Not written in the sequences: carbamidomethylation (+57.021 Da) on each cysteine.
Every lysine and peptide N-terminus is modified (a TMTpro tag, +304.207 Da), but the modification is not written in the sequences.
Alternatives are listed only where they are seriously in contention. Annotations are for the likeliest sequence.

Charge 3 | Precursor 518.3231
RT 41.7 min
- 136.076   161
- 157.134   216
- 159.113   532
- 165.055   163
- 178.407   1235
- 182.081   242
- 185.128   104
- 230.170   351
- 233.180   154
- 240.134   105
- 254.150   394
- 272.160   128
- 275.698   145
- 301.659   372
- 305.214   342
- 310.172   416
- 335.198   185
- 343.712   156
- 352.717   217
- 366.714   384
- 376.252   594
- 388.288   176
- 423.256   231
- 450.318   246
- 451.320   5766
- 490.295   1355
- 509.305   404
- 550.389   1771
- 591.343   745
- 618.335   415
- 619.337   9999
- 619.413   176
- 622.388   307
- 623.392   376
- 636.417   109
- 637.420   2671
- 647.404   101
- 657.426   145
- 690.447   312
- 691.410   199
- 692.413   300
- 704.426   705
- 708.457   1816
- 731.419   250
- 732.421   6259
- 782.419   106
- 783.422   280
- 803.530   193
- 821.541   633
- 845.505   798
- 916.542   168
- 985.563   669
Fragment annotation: 451.32 (y1) | 550.39 (y2) | 275.70 (y2++) | 637.42 (y3) | 708.46 (y4) | 821.54 (y5) | 376.25 (b1) | 490.30 (b2) | 619.34 (b3) | 732.42 (b4) | 845.51 (b5) | 916.54 (b6) | 619.41 (y3-H2O) | 690.45 (y4-H2O) | 803.53 (y5-H2O) | 985.56 (b7-H2O) | 591.34 (a3) | 704.43 (a4) | 157.13 (internal LA-CO) | 185.13 (internal LA) | 254.15 (internal LAS-H2O) | 272.16 (internal LAS) | 305.21 (cleaved tag)
Suggested sequence: ANEILASVK, confident
Modified residues: only the fixed ones
Theoretical neutral mass: 1551.9481 Da
Precursor mass error: -0.4 ppm
Bonds covered: 8 of 8
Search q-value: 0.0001
Observed mass: 1551.947 Da

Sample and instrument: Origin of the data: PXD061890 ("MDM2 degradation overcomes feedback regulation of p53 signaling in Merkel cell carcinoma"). The analysed material came from Homo sapiens. Peptides were generated by digestion with trypsin. Fragment spectra were generated by HCD and measured on Orbitrap Fusion Lumos.